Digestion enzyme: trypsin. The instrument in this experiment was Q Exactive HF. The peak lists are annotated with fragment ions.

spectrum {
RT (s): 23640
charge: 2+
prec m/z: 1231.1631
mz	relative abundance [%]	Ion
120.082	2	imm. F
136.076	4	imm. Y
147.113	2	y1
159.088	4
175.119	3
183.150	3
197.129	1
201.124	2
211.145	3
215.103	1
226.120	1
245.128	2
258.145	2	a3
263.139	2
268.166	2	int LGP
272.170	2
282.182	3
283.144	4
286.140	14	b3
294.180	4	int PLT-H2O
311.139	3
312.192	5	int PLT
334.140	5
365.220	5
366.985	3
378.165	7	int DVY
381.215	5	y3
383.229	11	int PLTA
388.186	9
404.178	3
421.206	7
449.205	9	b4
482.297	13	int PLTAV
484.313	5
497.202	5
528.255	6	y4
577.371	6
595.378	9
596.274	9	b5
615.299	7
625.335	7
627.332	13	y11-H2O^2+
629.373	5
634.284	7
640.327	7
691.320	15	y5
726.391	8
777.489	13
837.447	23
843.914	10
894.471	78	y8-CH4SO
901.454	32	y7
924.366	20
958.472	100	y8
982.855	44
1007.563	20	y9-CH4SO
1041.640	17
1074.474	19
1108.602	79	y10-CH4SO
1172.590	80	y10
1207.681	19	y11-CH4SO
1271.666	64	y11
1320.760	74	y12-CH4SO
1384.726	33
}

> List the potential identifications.
1. ADVYFPLTAVLVTLGPLYM[+15.9949]FSK [99%]

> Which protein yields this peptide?
Putative transmembrane protein (BN1205_036850, B9Q3L4, Toxoplasma gondii), residues 117 to 138.

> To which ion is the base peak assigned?
The signal at m/z 958.472 corresponds to y8, namely the last 8 residues (GPLYMFSK), charge 1+.

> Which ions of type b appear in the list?
b3, b4 and b5.

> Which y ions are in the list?
y1, y3, y4, y5, y7, y8, y10 and y11.